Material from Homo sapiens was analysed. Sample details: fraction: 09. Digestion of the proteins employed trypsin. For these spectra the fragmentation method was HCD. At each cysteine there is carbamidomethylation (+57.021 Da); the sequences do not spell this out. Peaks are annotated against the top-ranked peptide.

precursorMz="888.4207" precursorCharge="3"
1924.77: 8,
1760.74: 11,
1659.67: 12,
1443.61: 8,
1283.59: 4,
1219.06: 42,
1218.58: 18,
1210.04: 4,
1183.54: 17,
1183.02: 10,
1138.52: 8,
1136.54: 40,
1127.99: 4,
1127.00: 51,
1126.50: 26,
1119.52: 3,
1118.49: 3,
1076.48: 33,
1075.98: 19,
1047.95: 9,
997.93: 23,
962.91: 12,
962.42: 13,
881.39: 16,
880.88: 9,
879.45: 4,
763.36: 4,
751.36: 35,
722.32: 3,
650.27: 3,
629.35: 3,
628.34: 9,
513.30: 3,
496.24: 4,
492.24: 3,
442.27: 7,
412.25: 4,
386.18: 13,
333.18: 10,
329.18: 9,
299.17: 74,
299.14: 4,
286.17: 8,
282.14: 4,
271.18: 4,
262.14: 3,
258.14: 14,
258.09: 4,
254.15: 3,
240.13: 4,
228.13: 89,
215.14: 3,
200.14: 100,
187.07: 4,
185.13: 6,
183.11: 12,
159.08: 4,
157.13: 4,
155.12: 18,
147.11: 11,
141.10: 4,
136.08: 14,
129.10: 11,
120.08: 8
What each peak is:
| m/z | ion |
|---|---|
| 120.08 | immonium F |
| 129.10 | y1-H2O |
| 136.08 | immonium Y |
| 147.11 | y1 |
| 157.13 | internal-IA-CO |
| 159.08 | internal-TG |
| 185.13 | internal-IA |
| 187.07 | internal-AD |
| 200.14 | a2 |
| 215.14 | internal-IT |
| 228.13 | b2 |
| 240.13 | internal-TGV-H2O |
| 258.09 | internal-PC |
| 258.14 | internal-TGV |
| 262.14 | y2 |
| 271.18 | a3 |
| 282.14 | b3-NH3 |
| 286.17 | internal-AIT |
| 299.17 | b3 |
| 329.18 | internal-TGVA |
| 333.18 | y3 |
| 386.18 | internal-PCK |
| 412.25 | b4 |
| 496.24 | y4 |
| 513.30 | b5 |
| 722.32 | y12^2+ |
| 751.36 | y7 |
| 879.45 | y8 |
| 880.88 | y15^2+ |
| 881.39 | y15^2+ 13C |
| 962.42 | y16^2+ |
| 997.93 | y17^2+ |
| 1075.98 | y19^2+ |
| 1076.48 | y19^2+ 13C |
| 1119.52 | y10-NH3 |
| 1126.50 | y20^2+ |
| 1127.00 | y20^2+ 13C |
| 1136.54 | y10 |
| 1183.02 | y21^2+ |
| 1210.04 | y22-NH3^2+ |
| 1218.58 | y22^2+ |
| 1283.59 | y11 |
| 1443.61 | y12 |
| 1760.74 | y15 |
Putative peptide: NIAITGVAYTSECFPCKPGTYADK
Assignment confidence: 99%
Theoretical neutral mass: 2662.2407 Da
Mass error: -0.2 ppm
Protein match: Endosome/lysosome-associated apoptosis and autophagy regulator 1 (ELAPOR1, Q6UXG2)
Taxon: Homo sapiens
Precursor neutral mass: 2662.240 Da
Order taken from the database: N1-I2, G6-V7, T10-E12, P15-C16, P18-T20